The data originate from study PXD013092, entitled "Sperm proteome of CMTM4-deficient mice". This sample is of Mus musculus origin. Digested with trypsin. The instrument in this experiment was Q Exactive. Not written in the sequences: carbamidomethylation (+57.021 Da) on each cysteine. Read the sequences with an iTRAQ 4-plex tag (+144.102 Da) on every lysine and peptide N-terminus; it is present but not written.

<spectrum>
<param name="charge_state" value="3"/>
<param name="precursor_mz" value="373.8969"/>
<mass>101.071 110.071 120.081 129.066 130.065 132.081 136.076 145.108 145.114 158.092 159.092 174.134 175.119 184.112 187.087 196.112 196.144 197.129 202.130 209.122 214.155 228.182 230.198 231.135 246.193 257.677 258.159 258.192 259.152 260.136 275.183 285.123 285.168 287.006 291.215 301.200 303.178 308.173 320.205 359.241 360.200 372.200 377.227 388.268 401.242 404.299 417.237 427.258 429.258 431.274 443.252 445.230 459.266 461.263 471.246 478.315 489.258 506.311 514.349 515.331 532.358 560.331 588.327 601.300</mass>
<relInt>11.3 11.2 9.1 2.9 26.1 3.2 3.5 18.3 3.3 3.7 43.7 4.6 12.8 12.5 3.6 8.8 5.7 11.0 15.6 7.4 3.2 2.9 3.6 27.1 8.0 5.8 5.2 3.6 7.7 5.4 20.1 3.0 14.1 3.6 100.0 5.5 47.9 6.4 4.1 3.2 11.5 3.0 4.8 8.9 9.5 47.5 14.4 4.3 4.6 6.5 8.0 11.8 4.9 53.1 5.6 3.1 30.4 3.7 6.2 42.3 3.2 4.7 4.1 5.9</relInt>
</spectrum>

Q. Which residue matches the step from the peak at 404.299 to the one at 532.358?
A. A gap of 128.059 fits glutamine (Q), residue mass 128.059.

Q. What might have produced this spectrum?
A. GTWVQLK [very high]

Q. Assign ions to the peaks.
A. {"291.215": "y(1)", "404.299": "y(2)", "532.358": "y(3)", "202.130": "b(1)", "303.178": "b(2)", "489.258": "b(3)", "588.327": "b(4)", "514.349": "y(3)-H2O", "515.331": "y(3)-NH3", "285.168": "b(2)-H2O", "471.246": "b(3)-H2O", "174.134": "a(1)", "275.183": "a(2)", "461.263": "a(3)", "560.331": "a(4)", "101.071": "immonium Q", "159.092": "immonium W", "145.108": "tag ion"}

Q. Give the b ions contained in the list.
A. b1, b2, b3 and b4.

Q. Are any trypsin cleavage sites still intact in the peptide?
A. None.